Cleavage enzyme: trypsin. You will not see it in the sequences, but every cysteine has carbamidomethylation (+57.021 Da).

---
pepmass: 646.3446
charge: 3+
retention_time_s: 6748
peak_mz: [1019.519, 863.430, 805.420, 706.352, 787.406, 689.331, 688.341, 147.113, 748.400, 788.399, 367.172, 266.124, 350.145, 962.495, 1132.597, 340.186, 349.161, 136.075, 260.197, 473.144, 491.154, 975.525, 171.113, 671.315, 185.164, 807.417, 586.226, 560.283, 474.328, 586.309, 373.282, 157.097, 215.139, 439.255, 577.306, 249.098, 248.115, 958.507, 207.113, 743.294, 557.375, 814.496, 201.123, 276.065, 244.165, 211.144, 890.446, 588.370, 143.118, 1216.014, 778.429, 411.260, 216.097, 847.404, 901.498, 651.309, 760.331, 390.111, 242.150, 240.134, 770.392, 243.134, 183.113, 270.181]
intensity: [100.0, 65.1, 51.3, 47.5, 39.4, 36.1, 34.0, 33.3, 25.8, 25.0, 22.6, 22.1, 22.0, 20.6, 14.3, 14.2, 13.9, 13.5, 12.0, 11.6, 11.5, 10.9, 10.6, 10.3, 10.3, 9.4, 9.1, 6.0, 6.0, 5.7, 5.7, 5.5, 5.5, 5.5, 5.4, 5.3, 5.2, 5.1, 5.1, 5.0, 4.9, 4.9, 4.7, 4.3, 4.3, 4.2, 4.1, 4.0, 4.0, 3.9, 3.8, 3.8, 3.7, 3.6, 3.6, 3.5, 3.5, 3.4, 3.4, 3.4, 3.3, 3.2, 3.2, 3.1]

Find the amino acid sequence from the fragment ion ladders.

Neutral precursor mass: 1936.012 Da, from m/z 646.3446 at charge 3+.

The y ions, taken from the C-terminus, build up from water plus a proton (19.018):
y1 147.113: +128.095 = K
y2 260.197: +113.084 = L/I
y3 373.282: +113.085 = L/I
y4 474.328: +101.046 = T
y5 588.370: +114.042 = N
y6 748.400: +160.030 = C(+57.02)
y7 863.430: +115.030 = D
y8 962.495: +99.065 = V
y9 1019.519: +57.024 = G
y10 1132.597: +113.078 = L/I
What is left from the last y ion to MH+: 804.42 = a gap that this step does not resolve

We read the b series from the N-terminus, starting from a proton (1.007):
b2 266.124: +265.117 = a gap, perhaps H + Q
b3 367.172: +101.048 = T
b5 577.306: +210.134 = a gap, perhaps L/I + P
b6 706.352: +129.046 = E
b7 805.420: +99.068 = V
b9 975.525: +170.105 = a gap, perhaps A + V, or G + L/I

Combined: [265.117]T[210.134]EVLGVDCNTLLK. These steps give only the mass of each gap. I and L are not distinguished.

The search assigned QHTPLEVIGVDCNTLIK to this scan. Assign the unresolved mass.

265.117 Da is QH, whose residues add up to 265.117.
210.134 Da is PL, whose residues add up to 210.137.
Its calculated mass is 1936.009 Da, and the precursor gives 1936.012.

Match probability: 99%
Explained peaks:
* 147.113 = y1
* 260.197 = y2
* 373.282 = y3
* 474.328 = y4
* 588.370 = y5
* 748.400 = y6
* 863.430 = y7
* 962.495 = y8
* 1019.519 = y9
* 1132.597 = y10
* 266.124 = b2
* 367.172 = b3
* 577.306 = b5
* 706.352 = b6
* 805.420 = b7
* 975.525 = b9
* 248.115 = b2-H2O
* 249.098 = b2-NH3
* 349.161 = b3-H2O
* 350.145 = b3-NH3
* 560.283 = b5-NH3
* 688.341 = b6-H2O
* 689.331 = b6-NH3
* 787.406 = b7-H2O
* 788.399 = b7-NH3
* 958.507 = b9-NH3
* 586.309 = b11-H2O^2+
* 143.118 = int IG-CO
* 157.097 = int GV
* 171.113 = int IG
* 211.144 = int PL
* 215.139 = int TL
* 216.097 = int NT
* 243.134 = int LE
* 270.181 = int VIG
* 276.065 = int DC
* 340.186 = int PLE
* 439.255 = int PLEV
* 491.154 = int DCNT